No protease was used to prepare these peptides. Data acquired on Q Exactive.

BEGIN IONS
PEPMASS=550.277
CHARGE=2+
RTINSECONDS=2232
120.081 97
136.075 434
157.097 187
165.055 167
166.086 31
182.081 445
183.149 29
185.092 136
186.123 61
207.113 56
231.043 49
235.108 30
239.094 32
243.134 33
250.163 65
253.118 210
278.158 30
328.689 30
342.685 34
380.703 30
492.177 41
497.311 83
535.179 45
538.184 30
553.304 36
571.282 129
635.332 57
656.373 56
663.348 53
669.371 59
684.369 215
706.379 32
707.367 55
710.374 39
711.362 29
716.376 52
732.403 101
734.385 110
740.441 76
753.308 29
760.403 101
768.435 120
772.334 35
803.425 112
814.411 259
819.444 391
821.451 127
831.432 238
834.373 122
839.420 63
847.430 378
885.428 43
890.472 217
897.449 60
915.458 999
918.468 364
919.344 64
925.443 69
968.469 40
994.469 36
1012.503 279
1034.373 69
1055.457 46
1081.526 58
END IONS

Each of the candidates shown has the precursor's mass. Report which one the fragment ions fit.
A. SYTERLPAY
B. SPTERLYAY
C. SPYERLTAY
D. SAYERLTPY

Which one? B, SPTERLYAY.

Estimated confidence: very high
Ion assignments: 136.075 is imm(Y); 157.097 is a2; 182.081 is y1; 185.092 is b2; 235.108 is y2-H2O; 253.118 is y2; 342.685 is b6 2+; 571.282 is b5; 656.373 is a6; 684.369 is b6; 760.403 is internal PTERLY; 814.411 is y6; 847.430 is b7; 890.472 is a8; 897.449 is y7-H2O; 915.458 is y7; 918.468 is b8; 1012.503 is y8